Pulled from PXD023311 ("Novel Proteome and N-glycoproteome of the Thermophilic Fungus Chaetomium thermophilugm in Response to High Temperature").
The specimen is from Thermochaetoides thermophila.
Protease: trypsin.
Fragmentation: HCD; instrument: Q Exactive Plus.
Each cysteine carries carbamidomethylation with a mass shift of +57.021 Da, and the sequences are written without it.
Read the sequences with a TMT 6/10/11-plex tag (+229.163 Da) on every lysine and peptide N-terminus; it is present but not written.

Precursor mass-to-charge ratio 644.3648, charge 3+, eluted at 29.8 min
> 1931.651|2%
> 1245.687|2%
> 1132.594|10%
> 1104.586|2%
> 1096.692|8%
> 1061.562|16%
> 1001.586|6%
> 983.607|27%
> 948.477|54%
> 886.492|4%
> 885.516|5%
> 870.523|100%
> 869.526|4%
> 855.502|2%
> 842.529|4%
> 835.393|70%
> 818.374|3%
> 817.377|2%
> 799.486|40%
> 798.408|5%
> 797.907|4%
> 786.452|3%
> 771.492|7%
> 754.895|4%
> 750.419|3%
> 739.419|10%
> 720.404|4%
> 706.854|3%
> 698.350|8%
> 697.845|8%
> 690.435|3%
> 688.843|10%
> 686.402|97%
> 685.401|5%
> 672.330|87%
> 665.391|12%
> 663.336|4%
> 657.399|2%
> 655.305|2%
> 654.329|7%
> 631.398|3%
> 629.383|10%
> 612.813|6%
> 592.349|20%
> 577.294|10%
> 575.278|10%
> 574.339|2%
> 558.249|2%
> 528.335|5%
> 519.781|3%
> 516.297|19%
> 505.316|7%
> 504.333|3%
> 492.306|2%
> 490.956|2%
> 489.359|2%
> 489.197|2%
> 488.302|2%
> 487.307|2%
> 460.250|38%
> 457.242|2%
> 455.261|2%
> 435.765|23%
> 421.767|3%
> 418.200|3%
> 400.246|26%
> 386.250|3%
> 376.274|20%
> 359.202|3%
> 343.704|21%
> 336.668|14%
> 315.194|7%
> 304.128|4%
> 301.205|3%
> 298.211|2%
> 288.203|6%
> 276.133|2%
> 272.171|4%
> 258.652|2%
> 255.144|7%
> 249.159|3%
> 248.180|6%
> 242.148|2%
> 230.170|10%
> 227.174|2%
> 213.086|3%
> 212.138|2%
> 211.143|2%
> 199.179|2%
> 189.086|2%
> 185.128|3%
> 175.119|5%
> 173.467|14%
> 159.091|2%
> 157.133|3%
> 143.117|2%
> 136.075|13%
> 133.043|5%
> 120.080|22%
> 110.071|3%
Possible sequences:
- ASQLGLAILYPDTSPR: 99%
Modified residues: only the fixed ones
Molecular formula: C84[13C]4H144N21[15N]O26
Intensity explained: 65%
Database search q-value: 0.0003
Peak assignments: 136.075 = imm. Y; 157.133 = int(LA-CO); 175.119 = y1; 185.128 = int(LA); 189.086 = int(TS); 199.179 = int(IL-CO); 213.086 = int(PD); 227.174 = int(IL); 230.170 = whole tag; 242.148 = int(QL); 255.144 = y2-NH3; 272.171 = y2; 298.211 = int(LAI); 301.205 = b1; 336.668 = y6 2+; 359.202 = y3; 418.200 = y7 2+; 460.250 = y4; 488.302 = a3; 516.297 = b3; 558.249 = y5-NH3; 575.278 = y5; 629.383 = b4; 655.305 = y6-NH3; 672.330 = y6; 686.402 = b5; 771.492 = a6; 799.486 = b6; 817.377 = y7-H2O; 818.374 = y7-NH3; 835.393 = y7; 842.529 = a7; 870.523 = b7; 948.477 = y8; 983.607 = b8; 1061.562 = y9; 1096.692 = b9; 1132.594 = y10; 1245.687 = y11